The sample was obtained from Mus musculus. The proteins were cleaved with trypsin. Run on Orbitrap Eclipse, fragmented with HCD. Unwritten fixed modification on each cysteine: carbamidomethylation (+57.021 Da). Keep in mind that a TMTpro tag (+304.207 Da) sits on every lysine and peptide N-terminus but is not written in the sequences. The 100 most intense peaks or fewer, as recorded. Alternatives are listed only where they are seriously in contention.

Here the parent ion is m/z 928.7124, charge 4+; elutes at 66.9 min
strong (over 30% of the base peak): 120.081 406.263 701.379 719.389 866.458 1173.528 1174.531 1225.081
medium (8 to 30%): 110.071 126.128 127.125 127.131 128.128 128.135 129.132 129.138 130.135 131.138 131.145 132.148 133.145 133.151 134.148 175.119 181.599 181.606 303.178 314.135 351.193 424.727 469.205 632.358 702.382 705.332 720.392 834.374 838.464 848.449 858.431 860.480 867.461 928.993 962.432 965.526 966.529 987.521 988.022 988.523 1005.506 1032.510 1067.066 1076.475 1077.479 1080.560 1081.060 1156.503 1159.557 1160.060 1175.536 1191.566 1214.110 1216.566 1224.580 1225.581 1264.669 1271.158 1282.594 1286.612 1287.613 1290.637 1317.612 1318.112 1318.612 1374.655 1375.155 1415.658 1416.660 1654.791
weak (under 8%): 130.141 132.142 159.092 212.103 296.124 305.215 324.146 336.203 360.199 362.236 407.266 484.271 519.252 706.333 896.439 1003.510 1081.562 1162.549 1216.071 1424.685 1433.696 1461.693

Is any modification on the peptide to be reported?
No reportable modification.

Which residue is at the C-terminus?
R, arginine.

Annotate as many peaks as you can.
1173.528 y9; 866.458 b5; 719.389 b4; 1174.531 y9+i; 406.263 b1; 120.081 F immonium; 701.379 b4-18; 303.178 y2; 705.332 y5; 632.358 b3; 867.461 b5+i; 110.071 H immonium; 965.526 b6; 1081.060 b16(2+)+i; 988.022 b15(2+)+i; 834.374 y6; 1286.612 y10; 720.392 b4+i; 128.128 reporter; 1318.112 y21(2+)+i; 962.432 y7; 129.132 reporter; 988.523 b15(2+)+2i; 702.382 b4-18+i; 1175.536 y9+2i; 175.119 y1; 987.521 b15(2+); 127.131 reporter; 1076.475 y8; 133.151 reporter; 1318.612 y21(2+)+2i; 314.135 int. PES; 1287.613 y10+i; 966.529 b6+i; 1415.658 y11; 1156.503 y9-17; 128.135 reporter; 848.449 b5-18; 469.205 int. PNQE; 1416.660 y11+i; 131.138 reporter; 133.145 reporter; 127.125 reporter; 1317.612 y21(2+); 1264.669 b9; 838.464 a5; 1080.560 b16(2+); 129.138 reporter; 126.128 reporter; 130.135 reporter; 1077.479 y8+i; 1216.566 y19-17(2+)+i; 131.145 reporter; 1224.580 y19(2+); 132.148 reporter; 134.148 reporter; 519.252 y4; 1216.071 y19-17(2+); 130.141 reporter; 132.142 reporter; 407.266 b1+i; 324.146 int. WH; 1081.562 b16(2+)+2i; 212.103 int. PN; 159.092 W immonium; 484.271 int. MPVR; 305.215 tag ion; 706.333 y5+i; 296.124 int. PES-18

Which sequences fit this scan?
TPESFVLADMPVRPEWHELPNQEWSEQR
How sure: 99%

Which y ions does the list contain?
y1, y2, y4, y5, y6, y7, y8, y9, y10, y11, y19 and y21.

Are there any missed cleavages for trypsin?
Missed sites: 0.